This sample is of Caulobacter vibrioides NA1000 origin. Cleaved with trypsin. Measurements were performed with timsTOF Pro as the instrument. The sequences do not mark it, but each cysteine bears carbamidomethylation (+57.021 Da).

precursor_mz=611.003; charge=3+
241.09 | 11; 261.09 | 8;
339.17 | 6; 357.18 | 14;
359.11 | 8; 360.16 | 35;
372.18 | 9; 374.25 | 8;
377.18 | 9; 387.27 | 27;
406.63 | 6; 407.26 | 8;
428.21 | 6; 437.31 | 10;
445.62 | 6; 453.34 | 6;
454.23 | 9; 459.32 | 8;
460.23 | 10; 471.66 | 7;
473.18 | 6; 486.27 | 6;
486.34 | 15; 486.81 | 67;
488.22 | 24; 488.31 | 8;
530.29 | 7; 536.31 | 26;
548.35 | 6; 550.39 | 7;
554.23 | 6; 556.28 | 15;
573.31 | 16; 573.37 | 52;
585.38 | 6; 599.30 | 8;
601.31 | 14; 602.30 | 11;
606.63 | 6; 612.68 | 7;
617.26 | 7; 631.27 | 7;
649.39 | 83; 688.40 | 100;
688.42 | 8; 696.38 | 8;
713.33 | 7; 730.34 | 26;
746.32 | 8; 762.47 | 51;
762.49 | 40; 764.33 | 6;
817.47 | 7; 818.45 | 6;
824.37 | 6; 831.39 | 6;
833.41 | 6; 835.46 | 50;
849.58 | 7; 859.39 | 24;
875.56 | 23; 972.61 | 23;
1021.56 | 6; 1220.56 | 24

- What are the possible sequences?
  MEVQLEEPLILLFEK
Confidence: 99%

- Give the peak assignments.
  261.09 = b2, 360.16 = b3, 372.18 = int LEE, 374.25 = int LLF, 437.31 = int PLIL, 453.34 = int LILL, 486.81 = y8²⁺, 488.22 = b4, 536.31 = y4, 573.31 = a5, 601.31 = b5, 649.39 = y5, 730.34 = b6, 762.47 = y6, 831.39 = a7, 859.39 = b7, 875.56 = y7, 972.61 = y8

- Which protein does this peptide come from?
  Chaperonin GroEL (groEL, B8H163), residues 211 to 225.

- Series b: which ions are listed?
  b2, b3, b4, b5, b6 and b7.

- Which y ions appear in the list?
  y4, y5, y6, y7 and y8.

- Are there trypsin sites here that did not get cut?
  No.